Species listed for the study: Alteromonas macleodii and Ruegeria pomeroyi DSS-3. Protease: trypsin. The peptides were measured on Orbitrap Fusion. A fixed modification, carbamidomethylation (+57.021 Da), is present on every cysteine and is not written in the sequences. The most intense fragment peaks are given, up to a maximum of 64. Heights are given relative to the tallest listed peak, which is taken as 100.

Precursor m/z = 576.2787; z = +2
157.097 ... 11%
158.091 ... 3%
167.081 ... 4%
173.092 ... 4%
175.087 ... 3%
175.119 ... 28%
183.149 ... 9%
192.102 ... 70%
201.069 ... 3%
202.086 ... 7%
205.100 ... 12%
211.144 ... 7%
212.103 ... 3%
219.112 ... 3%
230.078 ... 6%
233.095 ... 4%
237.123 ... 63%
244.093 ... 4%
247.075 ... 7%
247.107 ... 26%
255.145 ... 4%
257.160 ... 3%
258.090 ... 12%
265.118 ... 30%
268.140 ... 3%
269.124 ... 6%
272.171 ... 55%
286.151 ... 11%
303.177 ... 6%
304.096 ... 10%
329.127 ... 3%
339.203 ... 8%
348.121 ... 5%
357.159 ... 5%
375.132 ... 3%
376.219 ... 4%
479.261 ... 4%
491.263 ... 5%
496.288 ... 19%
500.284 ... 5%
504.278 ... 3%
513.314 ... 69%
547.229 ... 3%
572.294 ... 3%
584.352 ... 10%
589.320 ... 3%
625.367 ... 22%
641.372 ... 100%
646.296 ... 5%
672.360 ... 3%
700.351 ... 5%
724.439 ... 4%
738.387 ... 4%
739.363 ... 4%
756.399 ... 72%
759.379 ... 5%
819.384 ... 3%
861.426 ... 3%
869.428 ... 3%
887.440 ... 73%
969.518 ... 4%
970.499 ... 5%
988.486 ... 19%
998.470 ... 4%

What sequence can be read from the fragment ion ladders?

The precursor sits at m/z 576.2787 with charge 2+, so the neutral mass is 1150.543 Da.

y ions, from the C-terminus, starting at water plus a proton (19.018):
y1 175.119: +156.101 = R
y2 303.177: +128.058 = Q
y4 513.314: +210.137 = a gap that fits L/I + P (order open)
y5 584.352: +71.038 = A
y6 641.372: +57.020 = G
y7 756.399: +115.027 = D
y8 887.440: +131.041 = M
y9 988.486: +101.046 = T
Between the last y ion and the whole peptide (MH+): 163.06 = Y

Reading, N- to C-terminus: YTMDGA{210.137}QR (unresolved stretches are given as masses).

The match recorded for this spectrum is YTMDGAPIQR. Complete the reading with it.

PI accounts for the 210.137 gap (calc. 210.137).
The whole peptide comes to 1150.544 Da, against 1150.543 measured.

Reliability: very strong
Fragment assignments: 175.12 [y1] | 303.18 [y2] | 513.31 [y4] | 584.35 [y5] | 641.37 [y6] | 756.40 [y7] | 887.44 [y8] | 988.49 [y9] | 265.12 [b2] | 158.09 [y1-NH3] | 286.15 [y2-NH3] | 496.29 [y4-NH3] | 738.39 [y7-H2O] | 869.43 [y8-H2O] | 247.11 [b2-H2O] | 237.12 [a2] | 183.15 [int. PI-CO] | 205.10 [int. TM-CO] | 211.14 [int. PI] | 233.10 [int. TM] | 244.09 [int. DGA] | 247.08 [int. MD] | 304.10 [int. MDG] | 339.20 [int. PIQ] | 348.12 [int. TMD] | 375.13 [int. MDGA]
Another precursor seems to contribute: FRPNGQYDEIQASAK, charge 3, m/z 575.28; its peaks: 376.22 [y4] | 504.28 [y5] | 572.29 [b5] | 700.35 [b6] | 861.43 [y8]